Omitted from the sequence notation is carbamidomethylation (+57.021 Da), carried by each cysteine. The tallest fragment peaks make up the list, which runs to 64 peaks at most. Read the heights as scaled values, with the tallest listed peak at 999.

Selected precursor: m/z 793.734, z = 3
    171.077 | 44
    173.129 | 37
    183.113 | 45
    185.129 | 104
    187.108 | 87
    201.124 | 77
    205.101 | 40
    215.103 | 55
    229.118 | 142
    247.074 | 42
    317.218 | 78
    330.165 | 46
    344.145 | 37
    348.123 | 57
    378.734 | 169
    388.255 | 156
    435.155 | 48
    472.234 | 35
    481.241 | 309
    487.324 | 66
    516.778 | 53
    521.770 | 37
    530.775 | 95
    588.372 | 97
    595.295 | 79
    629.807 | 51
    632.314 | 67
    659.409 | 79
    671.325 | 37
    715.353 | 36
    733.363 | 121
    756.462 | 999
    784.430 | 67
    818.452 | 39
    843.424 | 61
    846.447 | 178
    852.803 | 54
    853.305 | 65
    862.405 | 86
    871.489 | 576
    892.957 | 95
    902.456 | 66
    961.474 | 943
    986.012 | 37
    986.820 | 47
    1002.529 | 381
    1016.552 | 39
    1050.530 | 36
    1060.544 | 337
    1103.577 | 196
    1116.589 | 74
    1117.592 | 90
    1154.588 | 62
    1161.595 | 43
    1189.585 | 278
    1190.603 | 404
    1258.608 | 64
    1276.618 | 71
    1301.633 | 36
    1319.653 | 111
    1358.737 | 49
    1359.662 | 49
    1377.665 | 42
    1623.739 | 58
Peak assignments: {"317.218": "y3", "388.255": "y4", "487.324": "y5", "588.372": "y6", "659.409": "y7", "756.462": "y8", "378.734": "y8^2", "871.489": "y9", "1002.529": "y10", "1103.577": "y11", "1190.603": "y12", "1319.653": "y13", "632.314": "b5", "733.363": "b6", "846.447": "b7", "961.474": "b8", "481.241": "b8^2", "1060.544": "b9", "530.775": "b9^2", "1189.585": "b10", "595.295": "b10^2", "1276.618": "b11", "1377.665": "b12", "1623.739": "b14", "1301.633": "y13-H2O", "715.353": "b6-H2O", "472.234": "b8-H2O^2", "521.770": "b9-H2O^2", "1258.608": "b11-H2O", "629.807": "b11-H2O^2", "1359.662": "b12-H2O", "818.452": "a7", "1161.595": "a10", "173.129": "TV-CO internal", "183.113": "TV-H2O internal", "187.108": "DV-CO internal", "201.124": "TV internal", "215.103": "DV internal", "229.118": "LD internal", "247.074": "MD internal", "330.165": "TLD internal", "344.145": "DVE internal", "348.123": "TMD internal", "435.155": "STMD internal"}
Plausible peptides:
  VNRDFTLDVESTMDPATVAGLK | confident
Modified residues: none
Theoretical neutral mass: 2378.1788 Da
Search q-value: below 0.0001
Protein's organism: Cupriavidus necator

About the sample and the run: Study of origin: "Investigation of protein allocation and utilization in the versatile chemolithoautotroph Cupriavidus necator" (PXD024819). The sample material stems from Cupriavidus necator H16. The sample: strain: H16 (DSM 428); genome: GCA_000009285.2; material: whole cells; setting: chemostat steady state; medium: minimal medium, ammonium limitation (fructose carbon source); dilution rate: 0.20 per hour. The protease here was trypsin. Fragment spectra were generated by HCD and measured on Q Exactive HF.